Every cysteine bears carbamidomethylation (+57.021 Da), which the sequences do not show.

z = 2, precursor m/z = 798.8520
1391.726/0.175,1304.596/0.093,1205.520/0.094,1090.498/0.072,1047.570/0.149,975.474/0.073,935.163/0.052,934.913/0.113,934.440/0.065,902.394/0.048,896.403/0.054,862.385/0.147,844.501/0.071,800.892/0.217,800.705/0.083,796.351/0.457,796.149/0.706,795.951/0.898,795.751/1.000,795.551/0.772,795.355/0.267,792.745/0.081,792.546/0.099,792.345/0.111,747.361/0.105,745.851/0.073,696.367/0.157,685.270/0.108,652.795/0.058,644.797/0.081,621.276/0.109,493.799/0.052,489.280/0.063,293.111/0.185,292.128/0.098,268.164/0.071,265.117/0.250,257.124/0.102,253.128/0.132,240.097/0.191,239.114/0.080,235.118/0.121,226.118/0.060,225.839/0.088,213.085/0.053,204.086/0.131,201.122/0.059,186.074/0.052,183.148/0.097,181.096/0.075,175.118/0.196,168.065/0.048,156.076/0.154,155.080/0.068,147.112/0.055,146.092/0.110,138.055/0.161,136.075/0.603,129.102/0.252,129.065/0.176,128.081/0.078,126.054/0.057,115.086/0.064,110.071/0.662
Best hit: YEVDDIDEEGKER (confidence 99%)
PTMs: none
Calculated monoisotopic mass: 1595.6951 Da
Error: -3.5 ppm
Explained intensity: 17%
Cleavages seen: 8 of 12
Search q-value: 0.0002
Source protein: SAGA-associated factor 29 (SGF29, Q96ES7)
Position in protein: 190-202
Organism: Homo sapiens
Observed mass: 1595.689 Da
Residues whose order the peaks leave open: Y1-E2, G10-E12
Peak assignments: immonium Y at 136.075; y1 at 175.118; a2 at 265.117; b2 at 293.111; y4 at 489.280; y11^2 at 652.795; y6 at 747.361; y7 at 862.385; y8 at 975.474; y9 at 1090.498; y10 at 1205.520; y11 at 1304.596

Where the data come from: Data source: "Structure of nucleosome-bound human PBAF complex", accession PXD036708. Source species: Homo sapiens. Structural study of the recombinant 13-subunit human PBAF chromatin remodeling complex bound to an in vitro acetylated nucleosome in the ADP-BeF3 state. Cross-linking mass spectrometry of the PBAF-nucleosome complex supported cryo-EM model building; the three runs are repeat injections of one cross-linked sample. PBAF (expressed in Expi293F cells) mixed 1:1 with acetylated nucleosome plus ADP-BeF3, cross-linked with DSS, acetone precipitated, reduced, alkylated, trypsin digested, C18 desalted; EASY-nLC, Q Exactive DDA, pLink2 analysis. Sample details: strain: Expi293F; material: purified recombinant PBAF complex bound to acetylated nucleosome; treatment: DSS cross-linking with ADP-BeF3. Digestion of the proteins employed trypsin. The peptide ions were fragmented by HCD; the mass spectrometer was Q Exactive.